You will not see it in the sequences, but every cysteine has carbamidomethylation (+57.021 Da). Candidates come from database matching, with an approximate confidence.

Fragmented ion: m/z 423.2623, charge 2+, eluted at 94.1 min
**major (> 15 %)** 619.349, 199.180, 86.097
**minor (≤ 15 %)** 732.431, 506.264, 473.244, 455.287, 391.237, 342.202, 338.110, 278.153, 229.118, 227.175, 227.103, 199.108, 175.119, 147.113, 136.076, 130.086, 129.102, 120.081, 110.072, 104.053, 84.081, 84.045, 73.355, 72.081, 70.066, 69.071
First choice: ILLDLMK
Certainty: near certain
Other candidates: none
PTMs: none | Molecular formula: C39H72N8O10S | Monoisotopic mass: 844.5092 Da | Error: +1.0 ppm | Explained intensity: 84% | Neutral mass: 844.510 Da
Marked peaks:
| m/z | ion |
|---|---|
| 147.113 | y1+ |
| 278.153 | y2+ |
| 391.237 | y3+ |
| 506.264 | y4+ |
| 619.349 | y5+ |
| 732.431 | y6+ |
| 227.175 | b2+ |
| 455.287 | b4+ |
| 129.102 | y1-H2O+ |
| 130.086 | y1-NH3+ |
| 199.180 | a2+ |
| 229.118 | int. LD |
| 342.202 | int. LLD |
| 473.244 | int. LDLM |
| 84.081 | Imm-K-NH3 |
| 86.097 | Imm-L/I |
| 104.053 | Imm-M |

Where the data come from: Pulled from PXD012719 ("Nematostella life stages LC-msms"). Organism of origin: Nematostella vectensis. The digesting enzyme was trypsin. Setup: Q Exactive, HCD.